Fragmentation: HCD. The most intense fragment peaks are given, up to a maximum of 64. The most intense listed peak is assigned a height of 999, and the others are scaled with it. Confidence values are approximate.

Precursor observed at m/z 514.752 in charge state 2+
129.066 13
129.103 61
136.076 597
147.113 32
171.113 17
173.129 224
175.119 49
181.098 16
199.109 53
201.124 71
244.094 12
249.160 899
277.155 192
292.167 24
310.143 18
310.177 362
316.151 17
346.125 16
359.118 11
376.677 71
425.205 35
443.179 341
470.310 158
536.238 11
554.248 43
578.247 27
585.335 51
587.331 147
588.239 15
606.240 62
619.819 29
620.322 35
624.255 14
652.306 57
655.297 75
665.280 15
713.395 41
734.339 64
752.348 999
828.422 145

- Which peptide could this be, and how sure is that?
  LYPTEDYK
Certainty: 99%
Alternative assignments: none close

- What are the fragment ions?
  129.10 -> y1-H2O | 136.08 -> imm. Y | 147.11 -> y1 | 171.11 -> internal PT-CO | 181.10 -> internal PT-H2O | 199.11 -> internal PT | 249.16 -> a2 | 277.16 -> b2 | 292.17 -> y2-H2O | 310.18 -> y2 | 346.13 -> internal TED | 376.68 -> y6^2 | 425.21 -> y3 | 443.18 -> internal PTED | 536.24 -> y4-H2O | 554.25 -> y4 | 606.24 -> internal PTEDY | 655.30 -> y5 | 734.34 -> y6-H2O | 752.35 -> y6

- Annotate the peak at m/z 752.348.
  m/z 752.348 = y6; the last 6 residues (PTEDYK), charge 1+.